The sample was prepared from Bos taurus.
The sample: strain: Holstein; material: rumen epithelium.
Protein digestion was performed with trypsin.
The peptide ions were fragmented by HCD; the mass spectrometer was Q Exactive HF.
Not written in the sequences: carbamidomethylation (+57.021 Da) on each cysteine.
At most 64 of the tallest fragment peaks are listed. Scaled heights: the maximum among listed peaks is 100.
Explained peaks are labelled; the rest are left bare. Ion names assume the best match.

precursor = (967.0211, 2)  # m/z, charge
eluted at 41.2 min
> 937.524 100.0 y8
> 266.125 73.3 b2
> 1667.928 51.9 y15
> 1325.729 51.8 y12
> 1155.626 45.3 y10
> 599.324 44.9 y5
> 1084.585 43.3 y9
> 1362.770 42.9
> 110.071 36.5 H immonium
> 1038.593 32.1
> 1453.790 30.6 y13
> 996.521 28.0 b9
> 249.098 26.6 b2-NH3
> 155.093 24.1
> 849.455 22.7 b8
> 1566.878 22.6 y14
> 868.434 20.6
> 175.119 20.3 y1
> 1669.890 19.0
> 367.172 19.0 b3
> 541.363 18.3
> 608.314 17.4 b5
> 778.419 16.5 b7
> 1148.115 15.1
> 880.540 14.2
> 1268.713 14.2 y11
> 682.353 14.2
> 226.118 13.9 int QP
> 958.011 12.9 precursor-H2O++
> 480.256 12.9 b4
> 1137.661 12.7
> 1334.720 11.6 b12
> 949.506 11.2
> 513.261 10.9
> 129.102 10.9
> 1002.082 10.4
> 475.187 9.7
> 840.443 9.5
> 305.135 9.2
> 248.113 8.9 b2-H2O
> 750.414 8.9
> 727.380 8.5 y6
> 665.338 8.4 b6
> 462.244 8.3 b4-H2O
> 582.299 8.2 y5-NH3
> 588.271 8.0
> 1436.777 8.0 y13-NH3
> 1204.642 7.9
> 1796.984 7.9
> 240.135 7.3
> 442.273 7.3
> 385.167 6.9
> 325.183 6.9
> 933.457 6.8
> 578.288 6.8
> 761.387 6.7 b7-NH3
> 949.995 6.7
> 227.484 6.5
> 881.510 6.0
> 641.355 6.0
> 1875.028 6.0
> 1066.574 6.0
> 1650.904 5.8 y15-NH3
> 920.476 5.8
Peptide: HQTLQGLAFPLQPQAQR, confident
Modifications: none | Monoisotopic mass: 1932.0330 Da | Intensity explained: 66% | Bond coverage: 11 of 16 | Protein's organism: Bos taurus | Observed mass: 1932.028 Da | Order taken from the database: H1-Q2, P10-L11, P13-Q16